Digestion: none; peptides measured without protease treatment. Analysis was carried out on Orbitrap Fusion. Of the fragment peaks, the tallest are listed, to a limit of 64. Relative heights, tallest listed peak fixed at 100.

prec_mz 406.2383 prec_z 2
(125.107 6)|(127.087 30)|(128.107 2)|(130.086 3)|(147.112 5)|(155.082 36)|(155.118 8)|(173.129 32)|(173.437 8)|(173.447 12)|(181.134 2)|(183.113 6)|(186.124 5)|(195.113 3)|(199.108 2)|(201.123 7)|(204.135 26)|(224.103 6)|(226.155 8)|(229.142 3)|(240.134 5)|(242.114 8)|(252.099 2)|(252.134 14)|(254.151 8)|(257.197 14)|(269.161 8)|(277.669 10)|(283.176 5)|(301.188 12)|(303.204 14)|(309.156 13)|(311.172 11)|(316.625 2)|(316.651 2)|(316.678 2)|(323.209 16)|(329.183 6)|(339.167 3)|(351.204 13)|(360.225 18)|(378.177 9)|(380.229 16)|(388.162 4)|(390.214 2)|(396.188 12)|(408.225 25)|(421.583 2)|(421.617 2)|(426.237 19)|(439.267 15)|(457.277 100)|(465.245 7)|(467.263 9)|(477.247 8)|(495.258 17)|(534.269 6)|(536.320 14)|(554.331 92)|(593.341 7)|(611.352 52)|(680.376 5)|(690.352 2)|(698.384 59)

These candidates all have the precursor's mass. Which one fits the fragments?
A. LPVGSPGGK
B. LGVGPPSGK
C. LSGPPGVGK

C

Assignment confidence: high, 99%
Explained peaks: y5 at 457.277, y6 at 554.331, y8 at 698.384, y7 at 611.352, GP internal at 155.082, a2 at 173.129, GP-CO internal at 127.087, y2 at 204.135, PPGVG internal at 408.225, y4 at 360.225, y3 at 303.204, GPP internal at 252.134, PPGV internal at 351.204, GPPG internal at 309.156, PGVG internal at 311.172, y6^2+ at 277.669, SGP internal at 242.114, PGV internal at 254.151, b2 at 201.123, b2-H2O at 183.113, SGP-H2O internal at 224.103, y2-H2O at 186.124, y8-H2O at 680.376, y1 at 147.112, b3-H2O at 240.134, y1-NH3 at 130.086, y5^2+ at 229.142, PP internal at 195.113, SGPP internal at 339.167